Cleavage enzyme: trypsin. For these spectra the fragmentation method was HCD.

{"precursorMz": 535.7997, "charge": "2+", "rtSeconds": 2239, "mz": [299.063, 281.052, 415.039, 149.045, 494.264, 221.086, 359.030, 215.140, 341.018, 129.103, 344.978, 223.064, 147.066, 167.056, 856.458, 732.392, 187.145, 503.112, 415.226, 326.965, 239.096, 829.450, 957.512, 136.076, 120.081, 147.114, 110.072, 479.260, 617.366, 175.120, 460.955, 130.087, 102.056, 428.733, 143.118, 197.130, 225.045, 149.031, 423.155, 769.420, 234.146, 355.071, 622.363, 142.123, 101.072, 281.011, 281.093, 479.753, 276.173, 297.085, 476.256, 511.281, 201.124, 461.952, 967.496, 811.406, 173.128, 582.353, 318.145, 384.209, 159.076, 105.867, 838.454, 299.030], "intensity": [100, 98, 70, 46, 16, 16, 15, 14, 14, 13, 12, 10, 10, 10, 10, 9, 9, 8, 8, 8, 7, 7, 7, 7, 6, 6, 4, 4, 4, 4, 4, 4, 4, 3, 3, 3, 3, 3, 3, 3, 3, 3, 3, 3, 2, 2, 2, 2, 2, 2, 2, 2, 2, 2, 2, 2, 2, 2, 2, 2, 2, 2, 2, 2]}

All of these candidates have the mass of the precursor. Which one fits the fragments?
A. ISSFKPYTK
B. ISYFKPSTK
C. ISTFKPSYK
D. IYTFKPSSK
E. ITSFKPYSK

E
Number of matched b and y ions: 4 for A, 4 for B, 7 for C, 4 for D and 10 for E.

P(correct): 0.99
What each peak is:
- y1 +K, 147.114
- y2 +S, 234.146
- y4 +PY, 494.264
- y5 +K, 622.363
- y6 +F, 769.420
- y7 +S, 856.458
- y7(2+), 428.733
- y8 +T, 957.512
- y8(2+), 479.260
- b2 +IT, 215.140
- y1-H2O, 129.103
- y1-NH3, 130.087
- y4-H2O, 476.256
- y7-H2O, 838.454
- b2-H2O, 197.130
- a2, 187.145
- immonium F, 120.081
- immonium Y, 136.076